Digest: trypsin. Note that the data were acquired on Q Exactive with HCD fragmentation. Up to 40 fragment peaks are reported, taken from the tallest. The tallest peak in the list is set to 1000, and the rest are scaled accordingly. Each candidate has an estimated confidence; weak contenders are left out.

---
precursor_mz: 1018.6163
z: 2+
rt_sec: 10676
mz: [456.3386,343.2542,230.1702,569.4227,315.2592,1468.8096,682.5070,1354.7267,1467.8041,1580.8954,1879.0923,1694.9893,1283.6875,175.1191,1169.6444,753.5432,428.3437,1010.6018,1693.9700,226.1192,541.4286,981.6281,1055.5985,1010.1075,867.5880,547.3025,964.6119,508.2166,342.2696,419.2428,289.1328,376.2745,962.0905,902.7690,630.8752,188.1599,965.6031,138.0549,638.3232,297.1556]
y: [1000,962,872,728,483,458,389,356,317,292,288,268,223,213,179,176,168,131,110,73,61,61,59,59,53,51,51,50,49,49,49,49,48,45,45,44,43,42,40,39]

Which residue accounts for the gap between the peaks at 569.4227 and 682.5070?
The difference is 113.0843, which corresponds to leucine or isoleucine (L/I), residue mass 113.0841.

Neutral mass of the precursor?
Neutral mass = 2 × (m/z − 1.00728) = 2035.218 Da.

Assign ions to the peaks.
175.1191 y1
419.2428 y3
547.3025 y4
1055.5985 y9
1169.6444 y11
1283.6875 y12
1354.7267 y13
1467.8041 y14
1580.8954 y15
1693.9700 y16
343.2542 b1
456.3386 b2
569.4227 b3
682.5070 b4
753.5432 b5
867.5880 b6
981.6281 b8
289.1328 y2-NH3
315.2592 a1
428.3437 a2
541.4286 a3
1010.1075 precursor-NH3²⁺
226.1192 internal PQ
297.1556 internal PQA
230.1702 cleaved tag
1010.6018 precursor-NH3²⁺+i
1468.8096 y14+i

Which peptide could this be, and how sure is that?
[+229.1629]-LIILANGGPQALVQIMR
Certainty: 99%

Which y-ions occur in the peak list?
y1, y3, y4, y9, y11, y12, y13, y14, y15 and y16.

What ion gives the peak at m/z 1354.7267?
The signal at m/z 1354.7267 corresponds to y13, namely the last 13 residues (ANGGPQALVQIMR), charge 1+.

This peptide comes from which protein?
Junction plakoglobin (JUP, P14923), residues 304 to 320.

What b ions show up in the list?
b1, b2, b3, b4, b5, b6 and b8.